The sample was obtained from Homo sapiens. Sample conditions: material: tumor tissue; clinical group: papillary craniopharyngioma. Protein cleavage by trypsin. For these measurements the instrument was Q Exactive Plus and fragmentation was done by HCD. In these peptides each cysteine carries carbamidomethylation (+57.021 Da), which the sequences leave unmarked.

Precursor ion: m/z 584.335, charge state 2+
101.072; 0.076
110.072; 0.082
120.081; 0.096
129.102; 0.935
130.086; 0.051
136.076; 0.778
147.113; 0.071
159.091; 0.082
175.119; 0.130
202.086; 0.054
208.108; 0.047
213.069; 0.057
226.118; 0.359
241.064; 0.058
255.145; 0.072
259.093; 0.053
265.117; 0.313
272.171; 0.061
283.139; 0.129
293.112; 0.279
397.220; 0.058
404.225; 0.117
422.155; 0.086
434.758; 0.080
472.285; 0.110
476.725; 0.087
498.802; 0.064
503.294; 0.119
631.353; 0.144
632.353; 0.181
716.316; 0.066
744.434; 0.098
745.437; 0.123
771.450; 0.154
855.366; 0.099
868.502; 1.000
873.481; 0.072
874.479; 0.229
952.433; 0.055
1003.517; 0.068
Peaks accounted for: 175.119 y1 | 272.171 y2 | 472.285 y4 | 771.450 y6 | 868.502 y7 | 434.758 y7++ | 498.802 y8++ | 397.220 b4 | 255.145 y2-NH3 | 283.139 b3-NH3 | 159.091 Imm-W
Possible sequences:
  GNKPWISLPR (0.99)
Modified residues: none; Chemical formula: C54H86N16O13; Explained intensity: 29%; Cleavages seen: 6 of 9; Order not fixed by the main ion series: G1-N2, W5-I6, S7-L8
Probable co-eluting peptide: YEELQVTAGR (2+, m/z 583.30): 293.112 b2 | 404.225 y4 | 422.155 b3 | 503.294 y5 | 631.353 y6 | 744.434 y7 | 873.481 y8